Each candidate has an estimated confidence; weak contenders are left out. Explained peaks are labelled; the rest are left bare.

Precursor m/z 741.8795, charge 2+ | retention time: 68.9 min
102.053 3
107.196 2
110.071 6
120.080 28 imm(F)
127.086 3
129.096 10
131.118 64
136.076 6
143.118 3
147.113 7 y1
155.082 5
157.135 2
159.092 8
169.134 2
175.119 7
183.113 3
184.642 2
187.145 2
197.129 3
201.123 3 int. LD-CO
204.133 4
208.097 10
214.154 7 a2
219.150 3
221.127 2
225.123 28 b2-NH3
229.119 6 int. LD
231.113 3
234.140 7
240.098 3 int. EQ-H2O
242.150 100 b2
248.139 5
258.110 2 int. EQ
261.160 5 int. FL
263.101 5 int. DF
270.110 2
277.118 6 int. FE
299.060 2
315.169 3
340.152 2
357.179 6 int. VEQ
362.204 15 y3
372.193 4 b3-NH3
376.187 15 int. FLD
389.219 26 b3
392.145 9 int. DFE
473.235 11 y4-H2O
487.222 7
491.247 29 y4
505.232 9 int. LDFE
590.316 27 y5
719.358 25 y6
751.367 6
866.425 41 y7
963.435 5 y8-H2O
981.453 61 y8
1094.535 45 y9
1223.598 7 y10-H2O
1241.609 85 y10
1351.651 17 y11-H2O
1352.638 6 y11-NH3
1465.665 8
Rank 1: LQFLDFEVEQSK
Est. probability: 99%
Modifications: none
Monoisotopic mass: 1481.7402 Da
Explained intensity: 77%
Cleavages seen: 9 of 11
Source protein: KxDL motif-containing protein 1 (EOD39_2013, A0A444U4S8)
Protein positions: 236-247
Neutral mass: 1481.744 Da
Order taken from the database: L1-Q2, Q10-S11

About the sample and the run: Species: Acipenser baerii. Proteins were subjected to digestion with trypsin. Instrument | Orbitrap Exploris 480.